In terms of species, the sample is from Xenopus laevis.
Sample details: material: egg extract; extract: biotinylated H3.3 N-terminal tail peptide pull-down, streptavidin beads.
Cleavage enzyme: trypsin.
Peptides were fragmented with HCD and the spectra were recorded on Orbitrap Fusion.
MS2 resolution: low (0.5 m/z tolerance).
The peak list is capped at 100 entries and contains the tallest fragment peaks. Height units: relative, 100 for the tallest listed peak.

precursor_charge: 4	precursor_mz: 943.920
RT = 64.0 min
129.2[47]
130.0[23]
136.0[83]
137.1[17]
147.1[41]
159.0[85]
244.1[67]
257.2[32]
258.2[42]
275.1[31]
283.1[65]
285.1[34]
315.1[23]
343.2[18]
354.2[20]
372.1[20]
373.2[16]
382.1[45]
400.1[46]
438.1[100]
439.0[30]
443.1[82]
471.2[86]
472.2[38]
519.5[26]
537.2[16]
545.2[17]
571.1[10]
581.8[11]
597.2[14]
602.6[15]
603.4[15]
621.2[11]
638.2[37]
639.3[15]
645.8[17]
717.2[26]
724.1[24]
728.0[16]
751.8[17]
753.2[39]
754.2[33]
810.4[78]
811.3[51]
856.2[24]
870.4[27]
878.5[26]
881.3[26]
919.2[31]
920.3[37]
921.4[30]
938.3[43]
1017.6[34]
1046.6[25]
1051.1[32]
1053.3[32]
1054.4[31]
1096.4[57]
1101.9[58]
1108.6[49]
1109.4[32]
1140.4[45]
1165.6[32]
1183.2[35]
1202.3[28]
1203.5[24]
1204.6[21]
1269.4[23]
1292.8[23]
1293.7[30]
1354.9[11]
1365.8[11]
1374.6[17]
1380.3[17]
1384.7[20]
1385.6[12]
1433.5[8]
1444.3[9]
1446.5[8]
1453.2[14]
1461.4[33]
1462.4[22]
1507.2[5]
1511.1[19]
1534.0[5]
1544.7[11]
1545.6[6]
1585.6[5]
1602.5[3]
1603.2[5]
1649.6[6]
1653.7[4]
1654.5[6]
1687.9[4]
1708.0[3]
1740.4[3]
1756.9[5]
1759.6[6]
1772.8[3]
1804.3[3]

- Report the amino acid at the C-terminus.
  Lysine, symbol K.

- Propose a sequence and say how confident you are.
  GVWGAPGQVYGDQELDARDPNYDESDQGDTVYQK, firm, 99%

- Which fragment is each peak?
  147.1 = y1, 275.1 = y2, 438.1 = y3, 537.2 = y4, 638.2 = y5, 810.4 = y7, 938.3 = y8, 1053.3 = y9, 1140.4 = y10, 1269.4 = y11, 1384.7 = y12, 1051.1 = y18^2, 1108.6 = y19^2, 1293.7 = y22^2, 1461.4 = y25^2, 1603.2 = y28^2, 343.2 = b3, 400.1 = b4, 471.2 = b5, 621.2 = y5-NH3, 382.1 = b4-H2O, 315.1 = a3, 372.1 = a4, 753.2 = b8 or y6, 920.3 = y24^3 or y8-H2O, 1511.1 = y26^2 or b28^2, 136.0 = immonium Y, 159.0 = immonium W, 439.0 = y3 isotope, 639.3 = y5 isotope, 811.3 = y7 isotope, 1385.6 = y12 isotope

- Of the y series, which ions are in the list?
  y1, y2, y3, y4, y5, y7, y8, y9, y10, y11, y12, y18, y19, y22, y25 and y28.